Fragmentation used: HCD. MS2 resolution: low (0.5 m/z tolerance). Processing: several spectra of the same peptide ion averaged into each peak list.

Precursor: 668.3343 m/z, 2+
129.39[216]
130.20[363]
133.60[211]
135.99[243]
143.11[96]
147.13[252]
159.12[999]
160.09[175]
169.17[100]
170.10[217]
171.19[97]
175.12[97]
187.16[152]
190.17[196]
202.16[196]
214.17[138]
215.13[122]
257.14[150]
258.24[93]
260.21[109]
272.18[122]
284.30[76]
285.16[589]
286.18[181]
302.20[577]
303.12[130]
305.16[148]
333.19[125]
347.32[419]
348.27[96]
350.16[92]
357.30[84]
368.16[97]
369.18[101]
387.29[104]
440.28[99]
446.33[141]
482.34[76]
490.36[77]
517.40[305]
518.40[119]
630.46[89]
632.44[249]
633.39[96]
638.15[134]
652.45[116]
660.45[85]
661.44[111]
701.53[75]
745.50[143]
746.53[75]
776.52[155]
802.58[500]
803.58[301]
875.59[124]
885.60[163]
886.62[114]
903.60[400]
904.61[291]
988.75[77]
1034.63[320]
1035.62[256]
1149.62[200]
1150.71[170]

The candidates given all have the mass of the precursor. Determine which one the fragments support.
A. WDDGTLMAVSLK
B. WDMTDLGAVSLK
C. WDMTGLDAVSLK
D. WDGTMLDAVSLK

The answer is WDMTGLDAVSLK, option C. Matched fragment ions of the b and y series: 8 for A, 10 for B, 12 for C and 10 for D.

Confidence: 0.99
Interpreted peaks: 147.13 (y1+), 260.21 (y2+), 347.32 (y3+), 446.33 (y4+), 517.40 (y5+), 632.44 (y6+), 745.50 (y7+), 802.58 (y8+), 903.60 (y9+), 1034.63 (y10+), 1149.62 (y11+), 302.20 (b2+), 130.20 (y1-NH3+), 885.60 (y9-H2O+), 284.30 (b2-H2O+), 518.40 (y5+ 13C), 633.39 (y6+ 13C), 746.53 (y7+ 13C), 803.58 (y8+ 13C), 886.62 (y9-H2O+ 13C), 904.61 (y9+ 13C), 1035.62 (y10+ 13C), 1150.71 (y11+ 13C)